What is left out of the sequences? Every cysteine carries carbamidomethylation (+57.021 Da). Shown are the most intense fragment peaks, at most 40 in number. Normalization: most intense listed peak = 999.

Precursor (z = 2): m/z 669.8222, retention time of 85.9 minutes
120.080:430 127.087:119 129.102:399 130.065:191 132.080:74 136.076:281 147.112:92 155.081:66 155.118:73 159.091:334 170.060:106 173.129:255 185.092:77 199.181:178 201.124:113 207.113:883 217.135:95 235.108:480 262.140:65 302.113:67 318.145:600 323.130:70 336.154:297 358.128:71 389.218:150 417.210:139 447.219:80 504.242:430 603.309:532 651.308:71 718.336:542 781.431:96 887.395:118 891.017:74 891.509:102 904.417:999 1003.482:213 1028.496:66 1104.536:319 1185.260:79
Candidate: SFTVWDVGGQDK
Estimated probability: 99%
Modified residues: none
Monoisotopic mass: 1337.6252 Da
Mass error: +3.5 ppm
Explained intensity: 78%
Backbone bonds with an ion: 9 of 11
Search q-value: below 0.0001
Observed mass: 1337.630 Da
Cleavage: one end was not made by the enzyme
Residues whose order the peaks leave open: S1-F2, G9-Q10
Ion assignments:
120.080 430 F immonium
127.087 119 ?
129.102 399 y1-18
130.065 191 ?
132.080 74 ?
136.076 281 ?
147.112 92 y1
155.081 66 ?
155.118 73 ?
159.091 334 W immonium
170.060 106 ?
173.129 255 int(TV-28)
185.092 77 ?
199.181 178 ?
201.124 113 int(TV)
207.113 883 a2
217.135 95 ?
235.108 480 b2
262.140 65 y2
302.113 67 int(WD)
318.145 600 b3-18
323.130 70 ?
336.154 297 b3
358.128 71 ?
389.218 150 ?
417.210 139 b4-18
447.219 80 y4
504.242 430 y5
603.309 532 y6
651.308 71 ?
718.336 542 y7
781.431 96 ?
887.395 118 y8-17
891.017 74 ?
891.509 102 ?
904.417 999 y8
1003.482 213 y9
1028.496 66 ?
1104.536 319 y10
1185.260 79 ?

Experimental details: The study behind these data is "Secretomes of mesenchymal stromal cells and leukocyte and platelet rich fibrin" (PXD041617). The sample under study is from Homo sapiens. The sample: material: L-PRF conditioned medium; extract: conditioned medium, 3 kDa ultrafiltration. Proteolysis: trypsin. Instrument: LTQ Orbitrap Elite (fragmentation by HCD).